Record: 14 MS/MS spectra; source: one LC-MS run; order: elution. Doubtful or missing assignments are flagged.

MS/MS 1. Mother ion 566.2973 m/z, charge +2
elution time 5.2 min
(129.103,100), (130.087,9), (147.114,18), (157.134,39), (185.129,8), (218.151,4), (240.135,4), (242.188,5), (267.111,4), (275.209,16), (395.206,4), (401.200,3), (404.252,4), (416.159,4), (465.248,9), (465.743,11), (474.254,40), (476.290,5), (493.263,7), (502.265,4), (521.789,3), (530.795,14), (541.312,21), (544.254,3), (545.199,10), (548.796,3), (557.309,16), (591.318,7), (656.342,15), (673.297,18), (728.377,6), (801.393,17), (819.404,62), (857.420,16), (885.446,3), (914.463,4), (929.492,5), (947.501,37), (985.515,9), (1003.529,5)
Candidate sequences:
- FVSHKAEDAK (90%)
Chemical formula: C50H78N14O16
Measured neutral mass: 1130.580 Da
Identified fragments:
ion	m/z
y1-H2O	129.103
y1-NH3	130.087
y1	147.114
y2	218.151
y8	885.446

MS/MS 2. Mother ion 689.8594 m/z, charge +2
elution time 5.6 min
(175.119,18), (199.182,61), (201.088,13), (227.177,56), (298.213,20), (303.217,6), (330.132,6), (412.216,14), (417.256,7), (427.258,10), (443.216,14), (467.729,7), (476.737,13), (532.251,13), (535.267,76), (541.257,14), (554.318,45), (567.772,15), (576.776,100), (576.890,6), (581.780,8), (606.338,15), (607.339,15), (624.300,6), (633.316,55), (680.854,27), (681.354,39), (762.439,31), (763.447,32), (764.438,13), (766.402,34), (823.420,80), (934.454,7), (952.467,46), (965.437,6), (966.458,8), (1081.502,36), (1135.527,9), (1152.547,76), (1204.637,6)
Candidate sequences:
- ILAEEGPDHNKR (99%)
Chemical formula: C58H95N19O20
Measured neutral mass: 1377.704 Da
Identified fragments:
ion	m/z
y1	175.119
a2	199.182
int AE	201.088
b2	227.177
b3	298.213
y2	303.217
int AEE	330.132
y7 2+	412.216
y3	417.256
b4	427.258
int LAEE	443.216
y8-H2O 2+	467.729
y8 2+	476.737
y9-H2O 2+	532.251
y9 2+	541.257
y4	554.318
y10-H2O 2+	567.772
y10 2+	576.776
y11 2+	633.316
precursor-H2O 2+	680.854
precursor-NH3 2+	681.354
y6	766.402
y7	823.420
y8-H2O	934.454
y8	952.467
y9	1081.502
y10-NH3	1135.527
y10	1152.547

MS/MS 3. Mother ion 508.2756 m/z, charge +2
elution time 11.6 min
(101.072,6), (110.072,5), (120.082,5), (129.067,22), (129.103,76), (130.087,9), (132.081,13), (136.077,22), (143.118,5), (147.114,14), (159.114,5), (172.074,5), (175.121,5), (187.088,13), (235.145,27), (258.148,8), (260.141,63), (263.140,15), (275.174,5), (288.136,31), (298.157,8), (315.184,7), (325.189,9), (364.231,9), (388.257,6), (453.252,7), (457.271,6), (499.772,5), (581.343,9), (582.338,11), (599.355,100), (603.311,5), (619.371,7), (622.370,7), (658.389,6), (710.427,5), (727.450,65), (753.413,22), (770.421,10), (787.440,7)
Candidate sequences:
- YVMLPAHGK (90%)
Chemical formula: C47H74N12O11S
Measured neutral mass: 1014.537 Da
Identified fragments:
ion	m/z
immonium H	110.072
y1-H2O	129.103
y1-NH3	130.087
immonium Y	136.077
y1	147.114
a2	235.145
b2	263.140
y6	622.370
y7	753.413

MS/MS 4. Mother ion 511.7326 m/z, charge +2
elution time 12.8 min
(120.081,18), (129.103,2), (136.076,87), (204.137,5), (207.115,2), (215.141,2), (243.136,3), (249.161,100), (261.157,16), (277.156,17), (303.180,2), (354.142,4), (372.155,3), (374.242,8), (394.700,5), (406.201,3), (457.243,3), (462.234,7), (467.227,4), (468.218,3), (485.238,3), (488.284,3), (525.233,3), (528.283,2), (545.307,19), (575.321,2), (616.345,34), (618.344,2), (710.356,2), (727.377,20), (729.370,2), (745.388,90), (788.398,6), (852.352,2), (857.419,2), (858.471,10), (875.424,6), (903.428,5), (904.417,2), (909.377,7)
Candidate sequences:
- LGGDDFDQR (90%)
Chemical formula: C42H63N13O17
Measured neutral mass: 1021.451 Da
Identified fragments:
ion	m/z
immonium F	120.081
y2	303.180
y7	852.352
y8	909.377
Probably co-isolated: YIEAGNLGGK (2+, m/z 511.27): y3 261.157, b2 277.156, y4 374.242, b3 406.201, y5 488.284, y6 545.307, y7 616.345, y8 745.388, y9 858.471, b9 875.424

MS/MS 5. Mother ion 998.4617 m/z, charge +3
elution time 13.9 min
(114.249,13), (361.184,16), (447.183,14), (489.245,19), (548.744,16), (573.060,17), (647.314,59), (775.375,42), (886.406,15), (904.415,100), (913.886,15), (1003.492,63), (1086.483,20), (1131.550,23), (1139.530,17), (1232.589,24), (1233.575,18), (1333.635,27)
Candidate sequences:
- EAGQAQMNKGAGTSAEETTQVEQGTGAEGR (90%)
Chemical formula: C117H193N39O51S
Measured neutral mass: 2992.363 Da
Identified fragments:
ion	m/z
y3	361.184
y5	489.245
y7	647.314
y8	775.375
y9-H2O	886.406
y9	904.415
y10	1003.492
b11	1086.483
y11	1131.550
y23 2+	1139.530
y12	1232.589
y13	1333.635

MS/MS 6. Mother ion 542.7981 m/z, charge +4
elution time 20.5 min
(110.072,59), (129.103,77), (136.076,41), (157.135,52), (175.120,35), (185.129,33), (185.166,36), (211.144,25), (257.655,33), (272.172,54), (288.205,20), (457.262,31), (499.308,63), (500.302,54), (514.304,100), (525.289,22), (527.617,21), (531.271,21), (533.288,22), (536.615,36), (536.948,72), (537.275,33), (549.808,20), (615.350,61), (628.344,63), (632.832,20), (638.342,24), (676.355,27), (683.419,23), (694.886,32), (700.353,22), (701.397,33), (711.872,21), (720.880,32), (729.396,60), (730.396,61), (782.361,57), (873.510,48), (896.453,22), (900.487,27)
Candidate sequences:
- RNQKLLEESPSSAITPELR (90%)
Chemical formula: C92H158N28O32
Measured neutral mass: 2167.163 Da
Identified fragments:
ion	m/z
y1	175.120
y4 2+	257.655
y2	288.205
y4	514.304
y5	615.350
b12-H2O 2+	676.355
b13-H2O 2+	711.872
b13 2+	720.880

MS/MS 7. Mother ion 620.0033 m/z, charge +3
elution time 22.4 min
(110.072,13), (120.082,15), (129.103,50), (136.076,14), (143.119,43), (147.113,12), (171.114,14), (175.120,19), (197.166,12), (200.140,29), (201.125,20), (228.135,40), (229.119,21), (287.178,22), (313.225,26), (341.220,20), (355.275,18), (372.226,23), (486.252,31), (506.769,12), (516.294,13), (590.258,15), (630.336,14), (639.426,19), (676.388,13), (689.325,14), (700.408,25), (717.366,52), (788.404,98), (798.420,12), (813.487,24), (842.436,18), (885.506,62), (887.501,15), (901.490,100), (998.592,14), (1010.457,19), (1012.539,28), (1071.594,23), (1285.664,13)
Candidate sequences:
- FVRLIEEGPEDELRR (60%)
Measured neutral mass: 1856.988 Da
Identified fragments:
ion	m/z
immonium F	120.082
y1	175.120
y4 2+	287.178
y8 2+	486.252
b14 2+	842.436
b7	887.501

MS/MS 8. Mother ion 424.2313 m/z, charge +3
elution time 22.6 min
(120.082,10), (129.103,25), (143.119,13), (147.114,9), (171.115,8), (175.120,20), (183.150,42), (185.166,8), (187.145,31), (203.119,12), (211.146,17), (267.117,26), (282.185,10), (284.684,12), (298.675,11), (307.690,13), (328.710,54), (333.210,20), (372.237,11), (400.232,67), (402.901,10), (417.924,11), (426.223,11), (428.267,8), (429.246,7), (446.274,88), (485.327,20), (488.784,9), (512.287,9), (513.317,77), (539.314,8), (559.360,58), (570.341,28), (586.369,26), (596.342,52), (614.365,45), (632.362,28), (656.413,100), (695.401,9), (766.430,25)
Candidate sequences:
- M[Oxidation]FPIAVGLNHR (90%)
Chemical formula: C57H91N17O14S
Measured neutral mass: 1269.672 Da
Identified fragments:
ion	m/z
immonium F	120.082
y1	175.120
a2	267.117
precursor-CH4SO 3+	402.901
y3	426.223
y9 2+	488.784
b5-CH4SO	512.287
y4	539.314
y6	695.401
y7	766.430
Probably co-isolated: RGSVLTPLGTLR (3+, m/z 423.93): b4 400.232, y4 446.274, b5 513.317, y5 559.360, b6 614.365, y6 656.413

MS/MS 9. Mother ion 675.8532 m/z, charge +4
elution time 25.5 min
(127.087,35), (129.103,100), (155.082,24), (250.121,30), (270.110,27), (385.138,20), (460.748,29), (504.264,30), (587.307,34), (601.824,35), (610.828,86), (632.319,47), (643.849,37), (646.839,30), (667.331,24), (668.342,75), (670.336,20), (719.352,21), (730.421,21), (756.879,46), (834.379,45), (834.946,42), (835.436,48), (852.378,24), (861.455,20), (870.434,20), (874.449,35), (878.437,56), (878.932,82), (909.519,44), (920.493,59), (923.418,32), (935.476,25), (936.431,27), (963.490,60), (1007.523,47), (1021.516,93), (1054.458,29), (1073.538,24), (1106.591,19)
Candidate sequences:
- SNETVNRIKGLVGEGNVVDSPSAMAR (60%)
Measured neutral mass: 2699.384 Da
Identified fragments:
ion	m/z
y6	632.319
y7	719.352
y8	834.379
b16 2+	834.946
Probably co-isolated: GPDDEGYWVSPHVAFGHR (3+, m/z 675.98): b2 155.082, b3 270.110, b4 385.138, y5 587.307, y9 1007.523, y10 1106.591

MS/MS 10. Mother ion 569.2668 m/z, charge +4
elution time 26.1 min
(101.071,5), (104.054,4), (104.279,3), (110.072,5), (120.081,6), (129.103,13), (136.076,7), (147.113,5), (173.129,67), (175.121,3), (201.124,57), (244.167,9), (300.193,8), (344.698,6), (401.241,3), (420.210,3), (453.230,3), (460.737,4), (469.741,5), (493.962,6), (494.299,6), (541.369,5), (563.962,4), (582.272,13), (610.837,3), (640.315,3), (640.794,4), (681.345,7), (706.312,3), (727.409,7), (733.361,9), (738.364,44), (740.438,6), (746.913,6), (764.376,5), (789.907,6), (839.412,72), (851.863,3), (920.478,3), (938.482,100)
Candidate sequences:
- TQGRGTYVMMFDHYEDVPK (90%)
Chemical formula: C100H148N26O31S2
Measured neutral mass: 2273.038 Da
Identified fragments:
ion	m/z
immonium Q	101.071
immonium M	104.054
immonium H	110.072
immonium F	120.081
y1-H2O	129.103
immonium Y	136.076
y1	147.113
y2	244.167
y10 2+	640.794
y11 2+	706.312
y6-NH3	733.361
b7	764.376
Probably co-isolated: TVVTGVEMFR (2+, m/z 569.80): y1 175.121, b2 201.124, b3 300.193, b4 401.241, y3 453.230, y4 582.272, y5 681.345, y6 738.364, y7 839.412, y8 938.482

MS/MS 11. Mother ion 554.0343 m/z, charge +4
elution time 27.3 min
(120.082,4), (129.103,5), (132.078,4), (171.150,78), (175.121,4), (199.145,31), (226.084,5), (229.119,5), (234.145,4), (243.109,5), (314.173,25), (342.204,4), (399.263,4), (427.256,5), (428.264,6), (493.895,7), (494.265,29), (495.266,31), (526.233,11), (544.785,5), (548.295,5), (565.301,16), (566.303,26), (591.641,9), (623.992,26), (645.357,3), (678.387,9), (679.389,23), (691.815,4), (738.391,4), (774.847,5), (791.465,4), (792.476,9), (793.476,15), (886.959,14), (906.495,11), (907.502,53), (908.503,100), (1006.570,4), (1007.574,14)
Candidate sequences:
- NQTPPAEWTWKNIANMRR (90%)
Chemical formula: C97H149N31O27S
Measured neutral mass: 2212.108 Da
Identified fragments:
ion	m/z
y1	175.121
b2-NH3	226.084
b2	243.109
y14 3+	591.641
y15 3+	623.992
y10 2+	645.357
y11 2+	738.391
y14 2+	886.959
Probably co-isolated: VVDLLAPYSK (2+, m/z 552.82): b2 199.145, y2 234.145, b3 314.173, b4 427.256, y4 494.265, y5 565.301, y6 678.387, y7 791.465, y8 906.495

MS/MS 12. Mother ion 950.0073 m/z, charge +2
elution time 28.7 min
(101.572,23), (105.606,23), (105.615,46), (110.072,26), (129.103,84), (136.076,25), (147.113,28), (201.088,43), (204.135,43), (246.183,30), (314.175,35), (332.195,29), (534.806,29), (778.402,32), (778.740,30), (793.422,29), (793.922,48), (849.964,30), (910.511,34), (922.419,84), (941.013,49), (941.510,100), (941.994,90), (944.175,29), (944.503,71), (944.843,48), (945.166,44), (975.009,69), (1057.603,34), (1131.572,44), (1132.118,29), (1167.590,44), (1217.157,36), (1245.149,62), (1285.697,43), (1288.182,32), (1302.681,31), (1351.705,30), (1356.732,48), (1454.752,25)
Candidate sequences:
- EALTQANDEVNRILQGK (99%)
Chemical formula: C79H135N25O29
Measured neutral mass: 1898.000 Da
Identified fragments:
ion	m/z
y1-H2O	129.103
y1	147.113
b2	201.088
y2	204.135
b3	314.175
y3	332.195
y14 2+	793.422
y14 2+ M+1	793.922
y15 2+	849.964
precursor-H2O 2+	941.013
precursor-H2O 2+ M+1	941.510
y11	1285.697
y12	1356.732
b13	1454.752

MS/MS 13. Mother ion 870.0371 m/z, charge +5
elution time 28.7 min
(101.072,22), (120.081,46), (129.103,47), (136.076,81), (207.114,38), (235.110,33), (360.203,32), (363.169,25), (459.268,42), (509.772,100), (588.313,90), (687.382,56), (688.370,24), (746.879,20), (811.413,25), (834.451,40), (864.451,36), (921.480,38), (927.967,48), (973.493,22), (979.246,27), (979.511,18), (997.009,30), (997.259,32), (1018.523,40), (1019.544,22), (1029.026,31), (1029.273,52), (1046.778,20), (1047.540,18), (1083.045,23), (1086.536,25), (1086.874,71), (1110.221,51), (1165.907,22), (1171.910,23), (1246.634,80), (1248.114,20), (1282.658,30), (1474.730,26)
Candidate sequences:
- YAQAQARPENYTYVKAPMVGTFYRAPAPDAPSFVEVGQR (90%)
Chemical formula: C197H293N53O57S
Measured neutral mass: 4345.149 Da
Identified fragments:
ion	m/z
immonium Q	101.072
immonium F	120.081
immonium Y	136.076
a2	207.114
b2	235.110
y3	360.203
b3	363.169
y4	459.268
y9 2+	509.772
y5	588.313
y6	687.382
y7	834.451
y8	921.480
b16 2+	927.967
y9	1018.523
y20 2+	1083.045
b29 3+	1086.536
b29 3+ M+1	1086.874
b30 3+	1110.221
y23 2+	1246.634

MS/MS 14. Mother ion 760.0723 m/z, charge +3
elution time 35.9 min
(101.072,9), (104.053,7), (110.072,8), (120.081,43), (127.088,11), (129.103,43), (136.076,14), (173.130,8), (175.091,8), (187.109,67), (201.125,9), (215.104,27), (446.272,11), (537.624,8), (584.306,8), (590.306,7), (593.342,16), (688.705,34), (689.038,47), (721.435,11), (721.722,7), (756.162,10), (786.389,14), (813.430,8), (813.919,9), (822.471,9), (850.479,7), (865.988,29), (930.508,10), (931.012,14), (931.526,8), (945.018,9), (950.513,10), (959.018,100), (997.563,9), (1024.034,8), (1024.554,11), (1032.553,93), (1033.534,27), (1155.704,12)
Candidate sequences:
- DVFGESGRPQELLEKFGLTR (90%)
Chemical formula: C101H160N28O32
Measured neutral mass: 2277.195 Da
Identified fragments:
ion	m/z
immonium Q	101.072
immonium F	120.081
a2	187.109
b2	215.104
y4	446.272
y5	593.342
y18 3+	688.705
y18 3+ M+1	689.038
y6	721.435
y19 3+	721.722
y14 2+	822.471
y7	850.479
y15 2+	865.988
y16 2+	930.508
y16 2+ M+1	931.012
y17-NH3 2+	950.513
y17 2+	959.018
y18-NH3 2+	1024.034
y18 2+	1032.553

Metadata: Sample source (organism): Acididesulfobacillus acetoxydans. Acididesulfobacillus acetoxydans, an acidophilic sulfate reducer, was grown with nitrate or sulfate as electron acceptor to find enzymes of dissimilatory nitrate reduction to ammonium. Comparative proteomics of four biological replicates per condition was performed. Experimental condition: strain: DSM 29876; material: cells; medium: anoxic basal medium with glycerol and yeast extract; time: mid-exponential phase; treatment: sulfate as electron acceptor (20 mM sulfate). Proteolytic enzyme: trypsin. How were the spectra acquired? On Orbitrap Exploris 480, using HCD.